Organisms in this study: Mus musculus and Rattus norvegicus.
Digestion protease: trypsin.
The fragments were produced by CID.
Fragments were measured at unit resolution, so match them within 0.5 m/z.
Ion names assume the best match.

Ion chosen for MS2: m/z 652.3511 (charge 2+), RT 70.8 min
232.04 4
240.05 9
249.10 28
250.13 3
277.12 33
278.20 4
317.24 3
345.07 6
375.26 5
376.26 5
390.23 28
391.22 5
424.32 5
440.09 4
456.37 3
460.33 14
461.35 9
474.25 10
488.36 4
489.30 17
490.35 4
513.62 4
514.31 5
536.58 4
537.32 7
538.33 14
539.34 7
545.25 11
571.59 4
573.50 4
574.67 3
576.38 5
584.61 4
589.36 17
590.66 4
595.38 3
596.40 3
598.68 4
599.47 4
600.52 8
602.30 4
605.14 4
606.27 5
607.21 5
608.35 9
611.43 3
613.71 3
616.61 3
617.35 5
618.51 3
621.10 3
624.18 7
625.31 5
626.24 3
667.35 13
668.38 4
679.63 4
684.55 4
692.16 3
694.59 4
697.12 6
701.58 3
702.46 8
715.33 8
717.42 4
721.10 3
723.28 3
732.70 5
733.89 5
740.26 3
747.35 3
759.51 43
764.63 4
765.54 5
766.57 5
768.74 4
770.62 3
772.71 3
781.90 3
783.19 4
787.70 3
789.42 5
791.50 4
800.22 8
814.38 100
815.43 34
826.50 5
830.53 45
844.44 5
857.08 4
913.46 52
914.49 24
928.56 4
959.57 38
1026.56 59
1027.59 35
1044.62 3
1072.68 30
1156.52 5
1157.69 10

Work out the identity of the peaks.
{"y4+": 460.33, "y5+ +E": 589.36, "y6+ +L": 702.46, "y7+ +G": 759.51, "y8+ +A": 830.53, "y9+ +E": 959.57, "y10+ +L": 1072.68, "b2+ +GC(+71.04)": 232.04, "b4+ +LE": 474.25, "b5+ +A": 545.25, "b6+ +G": 602.30, "b7+ +L": 715.33, "b8+ +E": 844.44, "b10+ +SL": 1044.62, "b11+ +L": 1157.69, "y6-H2O+": 684.55, "b8-H2O+": 826.50, "b9-H2O+": 913.46, "b10-H2O+": 1026.56, "a3+": 317.24, "b9-H2O+ 13C": 914.49, "b10-H2O+ 13C": 1027.59}

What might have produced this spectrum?
GC(+71.04)LEAGLESLLK (90%)

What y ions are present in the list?
y4, y5, y6, y7, y8, y9 and y10.

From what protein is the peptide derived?
F-box only protein 41 (Fbxo41, Q6NS60, Mus musculus), residues 640 to 651 (not unique: other genes encoding it, 1).